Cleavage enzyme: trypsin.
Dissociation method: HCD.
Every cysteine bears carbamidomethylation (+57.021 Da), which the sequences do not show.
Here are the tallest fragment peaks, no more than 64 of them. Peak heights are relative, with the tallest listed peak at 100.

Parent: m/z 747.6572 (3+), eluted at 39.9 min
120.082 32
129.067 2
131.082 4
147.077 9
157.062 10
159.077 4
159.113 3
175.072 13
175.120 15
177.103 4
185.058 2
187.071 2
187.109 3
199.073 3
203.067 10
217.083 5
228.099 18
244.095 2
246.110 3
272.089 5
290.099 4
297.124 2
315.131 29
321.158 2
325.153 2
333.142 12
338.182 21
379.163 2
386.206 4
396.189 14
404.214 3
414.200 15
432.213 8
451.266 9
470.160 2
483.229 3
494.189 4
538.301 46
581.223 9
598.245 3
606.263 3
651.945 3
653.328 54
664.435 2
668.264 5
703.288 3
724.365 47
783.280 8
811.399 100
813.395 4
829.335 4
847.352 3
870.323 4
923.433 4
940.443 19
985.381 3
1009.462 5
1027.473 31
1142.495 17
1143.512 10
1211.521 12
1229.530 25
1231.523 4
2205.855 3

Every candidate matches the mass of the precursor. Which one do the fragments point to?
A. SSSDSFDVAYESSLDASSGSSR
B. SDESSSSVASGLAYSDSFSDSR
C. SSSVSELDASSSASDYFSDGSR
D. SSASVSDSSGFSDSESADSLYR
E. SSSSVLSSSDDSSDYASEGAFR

The answer is SSASVSDSSGFSDSESADSLYR, option D. Totals of matched b and y ions: 2 for A, 2 for B, 2 for C, 15 for D and 2 for E.

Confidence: 0.99
Peaks accounted for: 120.082 [F immonium]; 131.082 [internal-SA-CO]; 147.077 [a2]; 157.062 [b2-H2O]; 159.077 [internal-SA]; 159.113 [internal-SV-CO]; 175.072 [b2]; 175.120 [y1]; 185.058 [internal-SD-H2O]; 187.071 [internal-AD]; 187.109 [internal-SV]; 199.073 [internal-SE-H2O]; 203.067 [internal-SD]; 217.083 [internal-SE]; 228.099 [b3-H2O]; 246.110 [b3]; 272.089 [internal-SDS-H2O]; 290.099 [internal-SDS]; 315.131 [b4-H2O]; 321.158 [y2-NH3]; 333.142 [b4]; 338.182 [y2]; 379.163 [internal-SSGF]; 404.214 [a5]; 414.200 [b5-H2O]; 432.213 [b5]; 451.266 [y3]; 538.301 [y4]; 606.263 [y11-H2O++]; 653.328 [y5]; 703.288 [b8-H2O]; 724.365 [y6]; 811.399 [y7]; 847.352 [b10-H2O]; 940.443 [y8]; 1009.462 [y9-H2O]; 1027.473 [y9]; 1142.495 [y10]; 1211.521 [y11-H2O]; 1229.530 [y11]